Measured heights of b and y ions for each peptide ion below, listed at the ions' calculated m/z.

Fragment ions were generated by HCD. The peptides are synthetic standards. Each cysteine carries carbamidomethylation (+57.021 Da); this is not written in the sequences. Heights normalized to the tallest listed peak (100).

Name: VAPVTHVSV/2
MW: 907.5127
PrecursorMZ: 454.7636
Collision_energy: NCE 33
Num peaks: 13
118.086 13 y1
171.113 47 b2
205.118 62 y2
304.187 5 y3
369.711 100 y7 2+
405.229 4 y8 2+
441.246 20 y4
542.293 41 y5
605.341 7 b6
641.362 26 y6
738.414 41 y7
791.441 1 b8
809.452 6 y8

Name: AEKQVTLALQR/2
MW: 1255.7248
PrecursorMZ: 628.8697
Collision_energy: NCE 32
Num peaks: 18
175.119 17 y1
201.087 9 b2
303.178 7 y2
329.182 13 b3
416.262 10 y3
457.241 34 b4
487.299 26 y4
528.830 60 y9 2+
556.309 15 b5
593.351 4 y10 2+
600.383 23 y5
657.357 2 b6
701.430 97 y6
770.441 2 b7
800.499 100 y7
841.478 2 b8
928.557 94 y8
1056.652 11 y9

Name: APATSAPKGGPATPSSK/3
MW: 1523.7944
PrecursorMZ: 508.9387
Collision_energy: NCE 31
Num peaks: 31
147.113 4 y1
169.097 37 b2
209.618 1 y4 2+
234.145 7 y2
240.134 7 b3
321.177 2 y3
341.182 3 b4
344.187 8 y7 2+
372.698 1 y8 2+
418.230 30 y4
428.214 5 b5
465.256 4 y10 2+
499.251 2 b6
513.783 40 y11 2+
519.277 6 y5
549.301 12 y12 2+
590.314 3 y6
592.817 30 y13 2+
643.341 67 y14 2+
678.859 100 y15 2+
687.367 7 y7
724.399 1 b8
727.386 18 y16 2+
744.389 6 y8
801.410 23 y9
838.442 2 b10
929.505 4 y10
935.495 1 b11
1026.558 12 y11
1097.595 1 y12
1184.627 1 y13

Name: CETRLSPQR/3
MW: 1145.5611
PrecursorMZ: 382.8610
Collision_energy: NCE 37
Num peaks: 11
175.119 97 y1
200.619 17 y3 2+
274.118 18 b4 2+
303.178 27 y2
378.727 14 y6 2+
400.230 100 y3
429.251 60 y7 2+
487.262 57 y4
493.773 29 y8 2+
547.229 13 b4
600.346 44 y5

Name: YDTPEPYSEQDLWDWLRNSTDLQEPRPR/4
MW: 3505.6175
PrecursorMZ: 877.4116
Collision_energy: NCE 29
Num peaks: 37
175.119 2 y1
263.166 15 y4 2+
272.172 4 y2
279.098 52 b2
380.145 26 b3
391.717 1 y6 2+
448.259 28 y7 2+
477.198 4 b4
525.326 7 y4
589.980 7 y14 3+
599.812 1 y10 2+
606.241 10 b5
628.322 1 y15 3+
656.834 2 y11 2+
690.349 3 y16 3+
703.293 1 b6
728.043 8 y17 3+
734.884 1 y12 2+
766.386 5 y18 3+
791.426 1 y13 2+
809.072 8 y19 3+
852.086 5 y20 3+
866.357 1 b7
881.097 19 y21 3+
884.466 10 y14 2+
895.511 2 y7
935.451 9 y22 3+
941.980 2 y15 2+
967.802 100 y23 3+
1010.816 9 y24 3+
1035.019 1 y16 2+
1043.167 23 y25 3+
1076.850 3 y26 3+
1091.561 4 y17 2+
1312.660 1 y11
1321.141 2 y21 2+
1451.199 1 y23 2+

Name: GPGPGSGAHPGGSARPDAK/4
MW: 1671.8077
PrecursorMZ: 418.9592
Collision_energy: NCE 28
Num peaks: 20
147.113 6 y1
155.081 66 b2
212.103 26 b3
218.150 60 y2
319.170 28 y10 3+
366.177 27 b5
429.725 6 y9 2+
430.230 7 y4
455.560 18 y15 3+
478.251 84 y10 2+
485.896 13 b17 3+
487.911 100 y16 3+
506.918 52 y17 3+
510.231 6 b7
546.781 10 y11 2+
610.810 17 y13 2+
654.326 14 y14 2+
682.837 90 y15 2+
718.327 10 b9
955.496 17 y10

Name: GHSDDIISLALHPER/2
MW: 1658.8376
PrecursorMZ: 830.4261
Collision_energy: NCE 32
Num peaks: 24
175.119 19 y1
195.088 100 b2
282.120 17 b3
397.147 12 b4
401.214 51 y3
512.174 26 b5
538.273 34 y4
625.258 36 b6
651.357 16 y5
722.394 26 y6
733.386 10 y13 2+
738.342 16 b7
825.374 7 b8
835.478 15 y7
922.510 70 y8
938.458 6 b9
1009.495 13 b10
1035.595 79 y9
1122.579 10 b11
1148.679 30 y10
1259.638 9 b12
1263.706 15 y11
1378.733 33 y12
1465.765 76 y13

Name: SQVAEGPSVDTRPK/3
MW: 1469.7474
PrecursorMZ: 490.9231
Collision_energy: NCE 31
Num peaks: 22
147.113 10 y1
216.098 100 b2
244.166 11 y2
251.161 3 y4 2+
308.674 3 y5 2+
315.166 14 b3
358.208 2 y6 2+
386.203 3 b4
400.267 3 y3
450.251 36 y8 2+
478.762 70 y9 2+
501.314 34 y4
543.283 36 y10 2+
572.267 4 b6
578.801 60 y11 2+
616.341 46 y5
628.336 57 y12 2+
715.410 11 y6
802.442 14 y7
899.495 16 y8
956.516 20 y9
1085.559 5 y10